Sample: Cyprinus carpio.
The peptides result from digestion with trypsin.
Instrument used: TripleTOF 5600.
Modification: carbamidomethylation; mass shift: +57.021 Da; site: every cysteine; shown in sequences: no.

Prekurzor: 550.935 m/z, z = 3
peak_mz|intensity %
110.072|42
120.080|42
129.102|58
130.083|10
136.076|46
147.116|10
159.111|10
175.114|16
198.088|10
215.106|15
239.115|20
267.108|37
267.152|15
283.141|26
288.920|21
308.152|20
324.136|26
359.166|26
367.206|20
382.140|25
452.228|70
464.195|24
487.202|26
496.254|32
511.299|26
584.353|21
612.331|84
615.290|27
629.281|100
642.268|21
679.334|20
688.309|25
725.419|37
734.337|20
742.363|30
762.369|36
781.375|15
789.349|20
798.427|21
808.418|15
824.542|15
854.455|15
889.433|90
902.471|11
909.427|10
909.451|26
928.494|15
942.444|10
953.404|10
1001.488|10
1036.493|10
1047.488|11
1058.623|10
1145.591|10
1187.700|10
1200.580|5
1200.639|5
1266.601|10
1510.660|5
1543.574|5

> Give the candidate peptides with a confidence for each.
KGEHYFFIDEHTK, probability 0.99

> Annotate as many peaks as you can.
- y(5), 629.281
- y(6), 742.363
- y(7), 889.433
- y(8), 1036.493
- b(4), 452.228
- b(5), 615.290
- b(5)²⁺, 308.152
- b(6), 762.369
- b(7), 909.427
- b(10), 1266.601
- y(1)-H2O, 129.102
- y(3)-H2O, 367.206
- y(4)-H2O, 496.254
- internal HT, 239.115
- internal EH, 267.108
- imm H, 110.072
- imm F, 120.080
- imm Y, 136.076